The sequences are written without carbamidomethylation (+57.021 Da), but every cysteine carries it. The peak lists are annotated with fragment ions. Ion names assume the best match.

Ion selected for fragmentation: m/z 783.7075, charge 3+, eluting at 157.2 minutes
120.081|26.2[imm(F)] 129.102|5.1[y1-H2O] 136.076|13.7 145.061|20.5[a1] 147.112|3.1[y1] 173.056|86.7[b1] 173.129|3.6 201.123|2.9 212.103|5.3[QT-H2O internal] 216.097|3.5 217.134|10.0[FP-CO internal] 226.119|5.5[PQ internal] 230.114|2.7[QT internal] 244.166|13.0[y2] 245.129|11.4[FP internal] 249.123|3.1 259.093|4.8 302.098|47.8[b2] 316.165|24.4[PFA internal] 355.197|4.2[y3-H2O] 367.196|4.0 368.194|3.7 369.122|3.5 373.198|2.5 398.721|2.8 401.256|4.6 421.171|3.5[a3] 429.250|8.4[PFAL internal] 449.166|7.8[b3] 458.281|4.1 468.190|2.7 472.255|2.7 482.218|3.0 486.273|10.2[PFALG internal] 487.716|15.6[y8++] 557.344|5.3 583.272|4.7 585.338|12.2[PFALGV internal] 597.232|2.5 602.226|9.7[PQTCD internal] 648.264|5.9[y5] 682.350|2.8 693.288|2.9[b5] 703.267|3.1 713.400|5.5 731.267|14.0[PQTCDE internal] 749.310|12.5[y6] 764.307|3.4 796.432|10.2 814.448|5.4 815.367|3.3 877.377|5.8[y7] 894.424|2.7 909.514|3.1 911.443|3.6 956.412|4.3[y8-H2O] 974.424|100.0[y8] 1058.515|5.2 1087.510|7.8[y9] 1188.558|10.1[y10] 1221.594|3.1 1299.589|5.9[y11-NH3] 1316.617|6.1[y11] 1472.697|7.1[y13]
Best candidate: (+43.01)-EEFPFALGVQTLPQTCDEPK (90%)
Precursor mass error: +0.5 ppm
Bond coverage: 14 of 19
Protein match: Alpha-2-macroglobulin (A2M, P01023)
Neutral mass: 2348.101 Da
Residues the ladder does not order: P4-F5, A6-L7, G8-V9, C16-E18

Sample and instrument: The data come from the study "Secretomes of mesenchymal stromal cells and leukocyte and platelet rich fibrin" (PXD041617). The analysed material came from Homo sapiens. The sample: material: L-PRF conditioned medium; extract: conditioned medium, 3 kDa ultrafiltration. The peptides result from digestion with trypsin. The instrument was LTQ Orbitrap Elite, and the fragmentation method was HCD.